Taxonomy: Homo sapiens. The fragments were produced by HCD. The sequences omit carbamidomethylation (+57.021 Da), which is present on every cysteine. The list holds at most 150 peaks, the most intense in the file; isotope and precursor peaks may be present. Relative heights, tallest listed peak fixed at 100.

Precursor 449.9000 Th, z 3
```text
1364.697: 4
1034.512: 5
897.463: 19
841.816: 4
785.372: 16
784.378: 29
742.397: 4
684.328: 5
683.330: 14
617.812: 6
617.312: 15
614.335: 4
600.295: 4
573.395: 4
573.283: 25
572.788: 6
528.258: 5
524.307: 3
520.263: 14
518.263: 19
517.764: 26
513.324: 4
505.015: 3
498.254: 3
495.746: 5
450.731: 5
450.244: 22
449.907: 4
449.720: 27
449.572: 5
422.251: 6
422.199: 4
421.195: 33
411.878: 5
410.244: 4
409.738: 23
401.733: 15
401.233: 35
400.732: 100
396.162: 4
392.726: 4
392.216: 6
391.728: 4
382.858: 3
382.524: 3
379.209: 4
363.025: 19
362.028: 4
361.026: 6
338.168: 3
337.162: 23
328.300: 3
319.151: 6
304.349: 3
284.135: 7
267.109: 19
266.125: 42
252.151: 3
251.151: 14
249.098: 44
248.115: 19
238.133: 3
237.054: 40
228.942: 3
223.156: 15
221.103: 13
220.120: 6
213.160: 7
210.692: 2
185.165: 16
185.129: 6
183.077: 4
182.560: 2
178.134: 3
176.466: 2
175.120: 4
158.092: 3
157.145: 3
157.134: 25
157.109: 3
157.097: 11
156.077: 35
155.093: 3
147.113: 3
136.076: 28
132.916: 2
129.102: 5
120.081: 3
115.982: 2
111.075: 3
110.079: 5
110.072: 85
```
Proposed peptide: LAQHITYVHQH via the M+1 peak
Posterior probability: 0.70
Other possibilities: LAQ(deam)HITYVHQH (confidence 0.15)
Protein match: DNA replication licensing factor MCM7 (MCM7, P33993)
Position in protein: 533-543
Taxon: Homo sapiens
Fragment matches (first sequence):
m/z 156.077: y1
m/z 284.135: y2
m/z 421.195: y3
m/z 520.263: y4
m/z 683.330: y5
m/z 784.378: y6
m/z 897.463: y7
m/z 1034.512: y8
m/z 517.764: y8²⁺
m/z 617.312: y10²⁺
m/z 411.878: y10³⁺
m/z 185.129: b2
m/z 266.125: y2-H2O
m/z 267.109: y2-NH3
m/z 572.788: y9-H2O²⁺
m/z 573.283: y9-NH3²⁺
m/z 157.134: a2
m/z 449.572: precursor³⁺
m/z 223.156: int HI-CO
m/z 251.151: int HI
m/z 337.162: int AQH
m/z 379.209: int QHI
m/z 450.244: int AQHI
m/z 528.258: int YVHQ
m/z 110.072: Imm-H
m/z 136.076: Imm-Y
m/z 111.075: Imm-H iso1
m/z 252.151: int HI iso1
m/z 338.168: int AQH iso1
m/z 422.199: y3 iso1
m/z 449.907: precursor³⁺ iso1
m/z 518.263: y8²⁺ iso1
m/z 617.812: y10²⁺ iso1
m/z 684.328: y5 iso1